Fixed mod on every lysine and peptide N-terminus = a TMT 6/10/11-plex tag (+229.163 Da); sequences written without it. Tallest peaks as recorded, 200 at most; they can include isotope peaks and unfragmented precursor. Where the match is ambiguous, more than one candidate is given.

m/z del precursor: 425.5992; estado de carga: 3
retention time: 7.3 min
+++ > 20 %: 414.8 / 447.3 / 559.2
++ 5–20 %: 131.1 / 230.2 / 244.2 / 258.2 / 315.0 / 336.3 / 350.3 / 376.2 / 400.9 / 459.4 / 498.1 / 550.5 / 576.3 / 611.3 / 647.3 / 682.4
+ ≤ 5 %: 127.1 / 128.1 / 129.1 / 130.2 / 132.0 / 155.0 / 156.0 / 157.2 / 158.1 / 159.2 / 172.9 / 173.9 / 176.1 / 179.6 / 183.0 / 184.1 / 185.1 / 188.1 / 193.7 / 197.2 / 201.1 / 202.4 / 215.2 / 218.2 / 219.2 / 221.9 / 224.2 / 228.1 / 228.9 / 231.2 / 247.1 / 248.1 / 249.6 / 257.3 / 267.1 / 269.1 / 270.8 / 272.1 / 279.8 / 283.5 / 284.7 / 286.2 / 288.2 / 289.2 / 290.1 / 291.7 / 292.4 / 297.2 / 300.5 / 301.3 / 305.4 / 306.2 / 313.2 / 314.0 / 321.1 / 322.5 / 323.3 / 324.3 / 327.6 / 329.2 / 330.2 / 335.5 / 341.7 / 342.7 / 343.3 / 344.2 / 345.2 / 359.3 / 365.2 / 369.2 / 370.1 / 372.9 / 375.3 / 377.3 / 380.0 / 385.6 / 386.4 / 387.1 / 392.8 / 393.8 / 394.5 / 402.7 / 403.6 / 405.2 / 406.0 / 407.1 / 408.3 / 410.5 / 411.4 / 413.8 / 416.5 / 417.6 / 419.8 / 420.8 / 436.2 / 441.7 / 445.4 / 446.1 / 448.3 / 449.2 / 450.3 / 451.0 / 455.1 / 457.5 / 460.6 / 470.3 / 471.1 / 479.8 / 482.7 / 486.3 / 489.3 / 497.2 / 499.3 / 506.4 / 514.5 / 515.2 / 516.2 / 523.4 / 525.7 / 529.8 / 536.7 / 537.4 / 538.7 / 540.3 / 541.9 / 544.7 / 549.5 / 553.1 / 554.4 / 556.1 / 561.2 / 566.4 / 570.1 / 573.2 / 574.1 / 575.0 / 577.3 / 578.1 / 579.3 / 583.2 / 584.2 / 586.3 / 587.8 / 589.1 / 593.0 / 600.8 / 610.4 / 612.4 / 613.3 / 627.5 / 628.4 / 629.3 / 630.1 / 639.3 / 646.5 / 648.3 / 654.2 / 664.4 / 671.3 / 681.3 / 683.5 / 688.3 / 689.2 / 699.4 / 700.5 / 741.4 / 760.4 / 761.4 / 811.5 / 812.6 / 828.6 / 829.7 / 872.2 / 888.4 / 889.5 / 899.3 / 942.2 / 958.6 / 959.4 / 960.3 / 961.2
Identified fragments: {"193.7": "b1++", "258.2": "b2++", "350.3": "b4++", "359.3": "y1-NH3+", "376.2": "y1+", "377.3": "y1+ 13C", "414.8": "b5++", "419.8": "precursor-H2O+++", "447.3": "y2+", "448.3": "y2+ 13C", "450.3": "b6++", "559.2": "y3-NH3+", "576.3": "y3+", "577.3": "y3+ 13C", "611.3": "b3-NH3+", "612.4": "b3-NH3+ 13C", "647.3": "y4+", "648.3": "y4+ 13C", "682.4": "b4-NH3+", "683.5": "b4-NH3+ 13C", "760.4": "y5+", "811.5": "b5-NH3+", "812.6": "b5-NH3+ 13C", "828.6": "b5+", "829.7": "b5+ 13C"}
Shortlist:
1) REIAEAK (prob. 0.99)
Elemental formula: C50[13C]8H101N13[15N]2O16 | Matched intensity: 57% | Cleavages seen: 6 of 6 | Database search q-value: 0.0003 | Protein match: THO complex subunit 2 (THOC2, Q8NI27)

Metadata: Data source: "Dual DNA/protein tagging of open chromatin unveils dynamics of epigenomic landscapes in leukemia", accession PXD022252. Source organism: Homo sapiens. Experimental condition: material: nuclear lysate; extract: streptavidin enrichment of biotin-tagged chromatin proteins. The digestion used trypsin. Instrument: LTQ Orbitrap, CID. Low-resolution MS/MS; allow 0.5 m/z on fragment masses.